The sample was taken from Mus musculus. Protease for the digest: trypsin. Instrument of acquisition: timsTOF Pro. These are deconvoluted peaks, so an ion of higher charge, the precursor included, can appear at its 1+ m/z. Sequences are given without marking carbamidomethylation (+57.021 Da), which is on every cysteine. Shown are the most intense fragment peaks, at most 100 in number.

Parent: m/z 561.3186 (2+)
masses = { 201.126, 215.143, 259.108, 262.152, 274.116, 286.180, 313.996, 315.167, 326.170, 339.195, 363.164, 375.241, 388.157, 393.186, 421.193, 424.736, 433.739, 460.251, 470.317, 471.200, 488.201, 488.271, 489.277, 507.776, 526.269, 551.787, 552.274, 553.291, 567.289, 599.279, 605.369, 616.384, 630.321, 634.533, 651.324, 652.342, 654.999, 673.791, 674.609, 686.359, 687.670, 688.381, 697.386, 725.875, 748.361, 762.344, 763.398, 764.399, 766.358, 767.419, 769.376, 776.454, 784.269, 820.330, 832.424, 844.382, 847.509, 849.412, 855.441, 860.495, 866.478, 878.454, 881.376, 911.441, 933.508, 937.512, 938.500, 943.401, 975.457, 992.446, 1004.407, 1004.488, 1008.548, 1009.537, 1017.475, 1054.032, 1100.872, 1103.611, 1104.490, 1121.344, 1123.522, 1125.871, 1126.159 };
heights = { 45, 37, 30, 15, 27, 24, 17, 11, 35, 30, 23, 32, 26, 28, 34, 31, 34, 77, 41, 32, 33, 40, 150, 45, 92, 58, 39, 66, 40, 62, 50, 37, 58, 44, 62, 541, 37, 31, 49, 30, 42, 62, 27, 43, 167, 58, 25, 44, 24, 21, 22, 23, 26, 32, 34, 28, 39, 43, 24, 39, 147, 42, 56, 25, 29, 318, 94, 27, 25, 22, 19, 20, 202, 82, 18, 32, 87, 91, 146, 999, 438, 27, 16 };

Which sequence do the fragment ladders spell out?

Given a precursor m/z of 561.3186 and a charge of 2+, the neutral mass equals 1120.623 Da.

Series: y; read from: C-terminus; start: water plus a proton (19.018):
y2 262.152: +243.134 = a gap (could be D + K, or R + S, in either order)
y3 375.241: +113.089 = L/I
y4 489.277: +114.036 = N
y5 652.342: +163.065 = Y
y(n) 866.478: +214.136 = a gap (could be L/I + T, in either order)
y(n) 937.512: +71.034 = A
y(n) 1008.548: +71.036 = A
From: last y ion; to: whole peptide (MH+); difference: 113.08 = L/I

Putting the steps together: LAA[214.136 Da]YNL[243.134 Da]. This is not a full sequence. L = Leu or Ile.

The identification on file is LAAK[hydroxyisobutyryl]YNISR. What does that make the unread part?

- K[hydroxyisobutyryl]: calculated 214.132, observed 214.136
- SR: calculated 243.133, observed 243.134
Its calculated mass is 1120.624 Da, and the precursor gives 1120.623.

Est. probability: 90%
Peak labels: 262.152 y2, 375.241 y3, 489.277 y4, 652.342 y5, 866.478 y6, 433.739 y6++, 937.512 y7, 1008.548 y8, 860.495 b7, 424.736 y6-H2O++, 460.251 y7-H2O++, 315.167 int NIS